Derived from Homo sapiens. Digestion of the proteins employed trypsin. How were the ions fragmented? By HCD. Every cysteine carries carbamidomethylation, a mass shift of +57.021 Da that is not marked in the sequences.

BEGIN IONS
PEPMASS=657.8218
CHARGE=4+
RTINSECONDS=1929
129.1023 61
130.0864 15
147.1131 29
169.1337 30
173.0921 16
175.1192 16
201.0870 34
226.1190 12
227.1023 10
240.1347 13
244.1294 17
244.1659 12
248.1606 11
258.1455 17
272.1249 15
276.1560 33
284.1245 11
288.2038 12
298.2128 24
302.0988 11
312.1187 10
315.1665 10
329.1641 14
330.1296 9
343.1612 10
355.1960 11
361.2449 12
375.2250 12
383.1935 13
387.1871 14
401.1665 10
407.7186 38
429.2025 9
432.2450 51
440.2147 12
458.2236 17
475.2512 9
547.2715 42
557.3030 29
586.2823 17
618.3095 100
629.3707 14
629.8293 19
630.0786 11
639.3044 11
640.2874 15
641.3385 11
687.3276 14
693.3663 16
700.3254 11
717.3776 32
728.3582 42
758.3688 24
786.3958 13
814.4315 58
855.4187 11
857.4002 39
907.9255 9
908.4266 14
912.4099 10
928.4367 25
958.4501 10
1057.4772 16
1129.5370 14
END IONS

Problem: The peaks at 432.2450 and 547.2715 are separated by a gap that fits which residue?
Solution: The observed gap, 115.0265, agrees with the residue mass of aspartate (D), 115.0269.

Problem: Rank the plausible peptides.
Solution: {"KDDVQAAEAEAN(+0.98)KKDEAPVADGVEK": "high"}

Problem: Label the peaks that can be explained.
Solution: {"y(1)-H2O+": 129.1023, "y(1)-NH3+": 130.0864, "y(1)+": 147.1131, "int AE-CO": 173.0921, "int AE": 201.0870, "b(2)-H2O+": 226.1190, "b(2)-NH3+": 227.1023, "b(2)+": 244.1294, "y(2)-H2O+": 258.1455, "int AAE": 272.1249, "y(2)+": 276.1560, "int AN(+0.98)K": 315.1665, "b(6)++": 329.1641, "int DDV": 330.1296, "int DVQ": 343.1612, "y(3)+": 375.2250, "int PVAD": 383.1935, "int AEAE": 401.1665, "y(8)++": 407.7186, "b(8)++": 429.2025, "y(4)+": 432.2450, "b(4)-H2O+": 440.2147, "b(4)+": 458.2236, "y(5)+": 547.2715, "b(5)+": 586.2823, "y(6)+": 618.3095, "b(6)-H2O+": 639.3044, "b(6)-NH3+": 640.2874, "y(13)++": 693.3663, "y(7)+": 717.3776, "b(7)+": 728.3582, "y(15)++": 786.3958, "y(8)+": 814.4315, "b(8)+": 857.4002, "b(17)++": 907.9255, "b(17)++ 13C": 908.4266, "b(9)+": 928.4367, "b(10)+": 1057.4772, "y(11)+": 1129.5370}

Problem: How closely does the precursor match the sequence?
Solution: A theoretical m/z of 657.8213 puts the error at +0.7 ppm.